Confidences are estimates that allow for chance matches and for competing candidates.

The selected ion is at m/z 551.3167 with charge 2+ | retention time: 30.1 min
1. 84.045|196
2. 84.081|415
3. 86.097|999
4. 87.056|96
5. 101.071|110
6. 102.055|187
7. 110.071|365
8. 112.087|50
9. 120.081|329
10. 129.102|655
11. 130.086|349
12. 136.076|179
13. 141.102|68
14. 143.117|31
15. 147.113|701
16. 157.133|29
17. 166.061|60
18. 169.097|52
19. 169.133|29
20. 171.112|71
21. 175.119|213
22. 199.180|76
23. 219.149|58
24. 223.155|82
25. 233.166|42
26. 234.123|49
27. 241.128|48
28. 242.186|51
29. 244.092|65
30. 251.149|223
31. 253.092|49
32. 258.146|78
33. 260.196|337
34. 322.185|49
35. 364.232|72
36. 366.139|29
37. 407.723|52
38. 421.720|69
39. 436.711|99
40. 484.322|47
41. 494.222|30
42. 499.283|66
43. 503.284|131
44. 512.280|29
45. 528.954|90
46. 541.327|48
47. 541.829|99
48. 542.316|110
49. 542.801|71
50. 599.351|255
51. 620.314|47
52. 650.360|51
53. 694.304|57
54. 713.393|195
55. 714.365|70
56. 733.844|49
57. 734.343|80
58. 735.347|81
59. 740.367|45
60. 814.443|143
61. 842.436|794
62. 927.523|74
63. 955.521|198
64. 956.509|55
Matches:
  TRLLDNEIK | 99%
Mods: none | Backbone bonds with an ion: 5 of 8 | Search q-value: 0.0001 | Source protein: AAA+ ATPase domain-containing protein (100115023, A0A7M7GEU2) | Taxon: Nasonia vitripennis | Observed mass: 1100.619 Da | Residues the ladder does not order: T1-L4
Fragment matches:
m/z 84.05: imm. E-H2O
m/z 84.08: imm. K-NH3
m/z 86.10: imm. L/I
m/z 87.06: imm. N
m/z 102.06: imm. E
m/z 112.09: imm. R-NH3
m/z 129.10: y1-H2O
m/z 130.09: y1-NH3
m/z 147.11: y1
m/z 241.13: b2-NH3
m/z 242.19: y2-H2O
m/z 244.09: internal-NE
m/z 260.20: y2
m/z 421.72: b7++
m/z 484.32: b4
m/z 503.28: y4
m/z 542.32: p-H2O++
m/z 542.80: p-NH3++
m/z 599.35: b5
m/z 713.39: b6
m/z 714.37: y6-NH3
m/z 814.44: a7
m/z 842.44: b7
m/z 927.52: a8
m/z 955.52: b8

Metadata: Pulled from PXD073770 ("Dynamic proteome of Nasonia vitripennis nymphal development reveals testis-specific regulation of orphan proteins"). Sample from Nasonia vitripennis. Digestion: trypsin. The experiment used Q Exactive HF as its mass spectrometer.